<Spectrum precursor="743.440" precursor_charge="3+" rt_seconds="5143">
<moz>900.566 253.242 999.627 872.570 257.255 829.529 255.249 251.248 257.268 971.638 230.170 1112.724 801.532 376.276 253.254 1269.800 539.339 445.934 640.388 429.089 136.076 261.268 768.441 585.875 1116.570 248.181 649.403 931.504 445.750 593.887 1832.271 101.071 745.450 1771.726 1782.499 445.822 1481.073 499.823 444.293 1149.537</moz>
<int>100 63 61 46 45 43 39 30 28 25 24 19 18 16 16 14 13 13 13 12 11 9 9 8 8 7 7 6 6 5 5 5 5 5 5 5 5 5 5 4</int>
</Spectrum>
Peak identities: 376.276 y1, 539.339 y2, 640.388 y3, 768.441 y4, 931.504 y5, 1116.570 y7, 829.529 b3, 900.566 b4, 999.627 b5, 1112.724 b6, 649.403 b8++, 801.532 a3, 872.570 a4, 971.638 a5, 101.071 imm Q, 136.076 imm Y, 230.170 cleaved tag
Proposed sequence: [TMT6plex]-K[TMT6plex]NQAVIGQYQTYK[TMT6plex] (almost certain)
Molecular formula: C93[13C]12H169N22[15N]3O27; Theoretical neutral mass: 2227.2933 Da; Share of listed intensity explained: 56%; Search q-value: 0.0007; From protein: Hexose-6-phosphate dehydrogenase (glucose 1-dehydrogenase) (A0A3Q2CHZ9); Organism: Cyprinodon variegatus; Measured neutral mass: 2227.298 Da; Termini: one end was not made by the enzyme; Order taken from the database: K1-Q3, G7-Q8

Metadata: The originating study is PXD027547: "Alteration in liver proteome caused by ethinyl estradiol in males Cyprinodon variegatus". The sample was sourced from Cyprinodon variegatus. Sample conditions: run type: fraction series; material: liver; sex: male; TMT mix: 5 ethinyl estradiol 100 ng/L pools and 5 solvent control (DMSO) pools; time: 7 days exposure. Proteins were digested with trypsin. MS/MS acquired on LTQ Orbitrap Elite.